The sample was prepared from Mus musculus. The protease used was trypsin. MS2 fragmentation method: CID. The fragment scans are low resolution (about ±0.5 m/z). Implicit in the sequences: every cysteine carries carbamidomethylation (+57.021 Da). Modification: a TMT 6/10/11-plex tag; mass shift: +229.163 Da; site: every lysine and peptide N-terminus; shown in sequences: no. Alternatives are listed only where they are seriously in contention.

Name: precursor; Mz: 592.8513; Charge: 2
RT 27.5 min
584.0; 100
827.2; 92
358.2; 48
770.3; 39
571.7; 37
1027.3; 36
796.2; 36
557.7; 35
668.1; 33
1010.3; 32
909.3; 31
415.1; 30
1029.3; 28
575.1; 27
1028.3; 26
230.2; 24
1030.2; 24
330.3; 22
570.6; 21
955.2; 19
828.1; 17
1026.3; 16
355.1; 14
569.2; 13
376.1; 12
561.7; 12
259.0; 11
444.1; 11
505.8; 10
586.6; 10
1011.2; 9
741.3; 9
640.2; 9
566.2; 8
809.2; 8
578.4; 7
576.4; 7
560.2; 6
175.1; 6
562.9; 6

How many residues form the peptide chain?
The peptide has 9 residues.

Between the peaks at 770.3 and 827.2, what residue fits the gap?
Between the peaks lies a gap of 56.9, matching glycine (G), for which the residue mass is 57.0.

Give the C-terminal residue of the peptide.
Residue: arginine (R).

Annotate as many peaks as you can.
y1: 175.1
y4^2 or y2-17: 259.0
b1: 358.2
b2: 415.1
b4: 569.2
parent-18^2: 584.0
a5: 640.2
b5: 668.1
y7: 770.3
b6: 796.2
y8-18: 809.2
y8: 827.2
y8 isotope: 828.1
b7: 909.3
b8: 1010.3
b8 isotope: 1011.2

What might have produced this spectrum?
QGPGVQITR 99%

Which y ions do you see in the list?
y1, y7 and y8.

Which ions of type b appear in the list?
b1, b2, b4, b5, b6, b7 and b8.

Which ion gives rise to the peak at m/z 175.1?
m/z 175.1 is due to y1, that is, the last residue (R), charge 1+.